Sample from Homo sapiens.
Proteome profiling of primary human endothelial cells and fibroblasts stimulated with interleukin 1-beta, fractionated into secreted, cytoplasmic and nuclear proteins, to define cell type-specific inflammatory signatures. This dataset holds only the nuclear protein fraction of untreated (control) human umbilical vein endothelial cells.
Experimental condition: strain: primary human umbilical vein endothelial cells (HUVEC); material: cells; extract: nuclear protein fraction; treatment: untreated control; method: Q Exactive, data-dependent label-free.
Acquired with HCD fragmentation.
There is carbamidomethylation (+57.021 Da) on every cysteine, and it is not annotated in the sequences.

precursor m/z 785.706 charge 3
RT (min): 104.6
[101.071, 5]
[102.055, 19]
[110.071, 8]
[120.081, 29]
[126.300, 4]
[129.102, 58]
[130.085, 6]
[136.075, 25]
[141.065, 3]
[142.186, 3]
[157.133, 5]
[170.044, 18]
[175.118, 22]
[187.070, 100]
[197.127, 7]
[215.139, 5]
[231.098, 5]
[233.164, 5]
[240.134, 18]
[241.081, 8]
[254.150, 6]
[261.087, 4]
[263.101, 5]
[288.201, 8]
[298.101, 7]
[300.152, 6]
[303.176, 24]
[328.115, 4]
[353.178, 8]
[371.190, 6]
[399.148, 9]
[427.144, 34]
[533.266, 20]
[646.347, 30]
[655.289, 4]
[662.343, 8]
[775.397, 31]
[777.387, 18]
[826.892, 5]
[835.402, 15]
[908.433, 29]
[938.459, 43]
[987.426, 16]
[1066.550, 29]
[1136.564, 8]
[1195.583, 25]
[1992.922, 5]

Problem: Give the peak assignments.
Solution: y1 +R (175.118), y2 +Q (303.176), y4 +TE (533.266), y5 +I (646.347), y6 +E (775.397), y7 +Y (938.459), y8 +K (1066.550), y9 +E (1195.583), y10 2+ +K (662.343), y12 2+ +TE (777.387), y14 2+ +FD (908.433), b2 +[Gln->pyro-Glu]-QE (241.081), b3 +G (298.101), b4 +E (427.144), a4 (399.148), internal EG (187.070), internal IT-H2O (197.127), internal IT (215.139), internal TE (231.098), internal FD (263.101), internal GEI (300.152), immonium Q (101.071), immonium E (102.055), immonium F (120.081), immonium Y (136.075)

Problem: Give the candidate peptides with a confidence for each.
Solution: [Gln->pyro-Glu]-QEGEIFDTEKEKYEITEQR
Chance of being right: 99%

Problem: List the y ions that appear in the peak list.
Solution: y1, y2, y4, y5, y6, y7, y8, y9, y10, y12 and y14.

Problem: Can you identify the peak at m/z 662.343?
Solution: m/z 662.343 = y10 2+; the last 10 residues (KEKYEITEQR), charge 2+.

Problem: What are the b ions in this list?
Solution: b2, b3 and b4.

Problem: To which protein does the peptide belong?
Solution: Large ribosomal subunit protein eL6 (RPL6, Q02878), residues 228 to 246.